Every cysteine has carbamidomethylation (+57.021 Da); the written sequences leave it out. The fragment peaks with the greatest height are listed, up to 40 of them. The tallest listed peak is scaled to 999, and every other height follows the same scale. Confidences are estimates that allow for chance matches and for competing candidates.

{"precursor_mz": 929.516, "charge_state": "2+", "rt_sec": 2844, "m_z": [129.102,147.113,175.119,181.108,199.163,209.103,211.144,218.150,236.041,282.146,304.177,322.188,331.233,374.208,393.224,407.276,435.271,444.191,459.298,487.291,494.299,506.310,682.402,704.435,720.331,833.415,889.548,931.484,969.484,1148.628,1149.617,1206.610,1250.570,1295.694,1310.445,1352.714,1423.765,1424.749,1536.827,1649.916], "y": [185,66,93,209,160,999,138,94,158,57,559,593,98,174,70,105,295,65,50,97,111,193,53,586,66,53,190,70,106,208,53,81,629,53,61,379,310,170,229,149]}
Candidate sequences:
1. HAIIAGFGSDGKPLYIAK - 0.99
Monoisotopic mass: 1857.0149 Da | Intensity explained: 76% | Observed mass: 1857.017 Da
Fragment matches:
147.113 → y1
218.150 → y2
331.233 → y3
494.299 → y4
704.435 → y6
889.548 → y8
1148.628 → y11
1295.694 → y12
1352.714 → y13
1423.765 → y14
1536.827 → y15
1649.916 → y16
209.103 → b2
322.188 → b3
435.271 → b4
506.310 → b5
969.484 → b10
129.102 → y1-H2O
304.177 → b3-H2O
181.108 → a2
407.276 → a4
211.144 → internal-PL
374.208 → internal-PLY
487.291 → internal-PLYI

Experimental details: The sample material stems from Schistosoma mansoni. The sample: material: esophageal fragment; time: adult, 45 days after mouse infection. Protease used: trypsin.